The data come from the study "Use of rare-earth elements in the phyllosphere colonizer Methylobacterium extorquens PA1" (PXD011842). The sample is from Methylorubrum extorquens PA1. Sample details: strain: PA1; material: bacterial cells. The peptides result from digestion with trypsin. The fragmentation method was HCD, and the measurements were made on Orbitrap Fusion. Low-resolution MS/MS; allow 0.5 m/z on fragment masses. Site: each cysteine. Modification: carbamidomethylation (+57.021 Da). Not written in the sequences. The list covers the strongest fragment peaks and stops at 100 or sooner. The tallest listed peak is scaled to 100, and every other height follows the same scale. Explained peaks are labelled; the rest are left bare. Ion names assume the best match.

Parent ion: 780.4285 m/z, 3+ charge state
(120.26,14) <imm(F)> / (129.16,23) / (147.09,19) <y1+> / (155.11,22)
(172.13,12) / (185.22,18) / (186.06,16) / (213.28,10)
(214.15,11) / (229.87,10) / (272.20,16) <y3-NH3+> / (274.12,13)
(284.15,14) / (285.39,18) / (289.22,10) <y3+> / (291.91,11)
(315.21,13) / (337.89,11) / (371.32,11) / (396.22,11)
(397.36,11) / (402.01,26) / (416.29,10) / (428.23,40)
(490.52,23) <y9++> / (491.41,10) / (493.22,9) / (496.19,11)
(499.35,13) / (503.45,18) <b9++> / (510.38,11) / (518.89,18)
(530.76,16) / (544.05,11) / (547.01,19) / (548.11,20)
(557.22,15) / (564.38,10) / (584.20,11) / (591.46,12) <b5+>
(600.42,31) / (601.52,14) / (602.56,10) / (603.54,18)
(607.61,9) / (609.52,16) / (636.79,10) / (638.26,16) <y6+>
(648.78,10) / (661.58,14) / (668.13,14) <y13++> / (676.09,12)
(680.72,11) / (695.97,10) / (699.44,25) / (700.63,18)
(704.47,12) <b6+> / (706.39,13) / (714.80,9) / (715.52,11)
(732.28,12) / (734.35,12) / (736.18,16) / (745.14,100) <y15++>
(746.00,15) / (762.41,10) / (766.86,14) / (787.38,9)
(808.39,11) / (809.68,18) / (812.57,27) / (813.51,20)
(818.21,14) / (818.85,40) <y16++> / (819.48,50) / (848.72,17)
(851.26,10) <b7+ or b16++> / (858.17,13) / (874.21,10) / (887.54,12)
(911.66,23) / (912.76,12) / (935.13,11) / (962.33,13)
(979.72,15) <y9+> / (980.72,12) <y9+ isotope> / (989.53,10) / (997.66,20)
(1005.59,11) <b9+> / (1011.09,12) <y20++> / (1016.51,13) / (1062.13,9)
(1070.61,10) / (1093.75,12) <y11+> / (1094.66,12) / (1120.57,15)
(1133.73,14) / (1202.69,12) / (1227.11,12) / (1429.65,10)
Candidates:
1. K(+43.01)FNSAIFPGLQGGPLMHVIAAK - uncertain, 50%
2. (+43.01)-KFNSAIFPGLQGGPLMHVIAAK - outside chance, 35%
Protein: Serine hydroxymethyltransferase (glyA, A9VYW6)
Protein positions: 262-283
Protein's organism: Methylorubrum extorquens
Precursor neutral mass: 2338.264 Da